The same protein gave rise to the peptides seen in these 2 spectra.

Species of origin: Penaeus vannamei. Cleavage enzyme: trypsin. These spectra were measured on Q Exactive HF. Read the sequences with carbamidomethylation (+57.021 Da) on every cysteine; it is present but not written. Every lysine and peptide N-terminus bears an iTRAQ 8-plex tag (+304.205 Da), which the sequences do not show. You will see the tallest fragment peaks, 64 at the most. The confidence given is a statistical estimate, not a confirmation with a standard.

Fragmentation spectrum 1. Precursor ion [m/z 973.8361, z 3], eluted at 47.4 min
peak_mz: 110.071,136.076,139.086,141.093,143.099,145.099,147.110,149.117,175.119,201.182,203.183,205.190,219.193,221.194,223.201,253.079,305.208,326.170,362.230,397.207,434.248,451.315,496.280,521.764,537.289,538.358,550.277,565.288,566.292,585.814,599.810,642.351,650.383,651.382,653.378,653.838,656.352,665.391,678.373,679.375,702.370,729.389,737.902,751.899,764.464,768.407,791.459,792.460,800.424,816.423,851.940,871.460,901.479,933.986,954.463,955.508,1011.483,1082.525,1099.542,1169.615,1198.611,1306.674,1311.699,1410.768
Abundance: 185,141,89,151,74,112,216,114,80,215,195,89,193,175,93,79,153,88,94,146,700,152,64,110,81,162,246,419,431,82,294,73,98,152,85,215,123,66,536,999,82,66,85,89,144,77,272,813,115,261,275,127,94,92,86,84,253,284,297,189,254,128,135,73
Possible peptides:
1. GYGFAAGGGGVLVAENIAGGEDDSK [0.99]
Fragment assignments: 136.076 imm(Y), 362.230 b1, 451.315 y1, 538.358 y2, 653.378 y3, 729.389 b4, 768.407 y4, 800.424 b5, 871.460 b6, 954.463 y6, 1011.483 y7, 1082.525 y8, 1099.542 b10, 1169.615 y22 2+, 1198.611 b11, 1311.699 b12, 1410.768 b13

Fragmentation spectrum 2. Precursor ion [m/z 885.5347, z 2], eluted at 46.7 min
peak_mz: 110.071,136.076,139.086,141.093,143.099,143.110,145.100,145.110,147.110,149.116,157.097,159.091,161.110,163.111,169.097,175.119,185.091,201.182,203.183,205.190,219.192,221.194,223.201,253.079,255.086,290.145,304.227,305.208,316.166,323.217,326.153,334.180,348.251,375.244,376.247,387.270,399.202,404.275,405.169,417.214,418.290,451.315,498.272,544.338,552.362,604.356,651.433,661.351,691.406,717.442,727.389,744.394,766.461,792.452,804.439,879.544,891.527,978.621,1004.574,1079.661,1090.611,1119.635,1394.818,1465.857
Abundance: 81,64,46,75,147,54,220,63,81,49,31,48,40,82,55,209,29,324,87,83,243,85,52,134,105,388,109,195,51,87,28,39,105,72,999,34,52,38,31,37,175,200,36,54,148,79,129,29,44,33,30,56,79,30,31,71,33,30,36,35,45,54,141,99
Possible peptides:
1. APAFTVLDVTK [0.99]
Fragment assignments: 316.166 internal PAF, 348.251 a1, 376.247 b1, 417.214 internal PAFT, 451.315 y1, 544.338 b3, 552.362 y2, 651.433 y3, 691.406 b4, 766.461 y4, 792.452 b5, 879.544 y5, 891.527 b6, 978.621 y6, 1079.661 y7, 1119.635 b8, 1394.818 y10

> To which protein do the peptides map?
Muscle LIM protein Mlp84B (C7M84_005724, A0A423TH89).

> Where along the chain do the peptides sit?
GYGFAAGGGGVLVAENIAGGEDDSK (183-207), APAFTVLDVTK (430-440).

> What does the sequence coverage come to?
Coverage 4% (36/901 residues).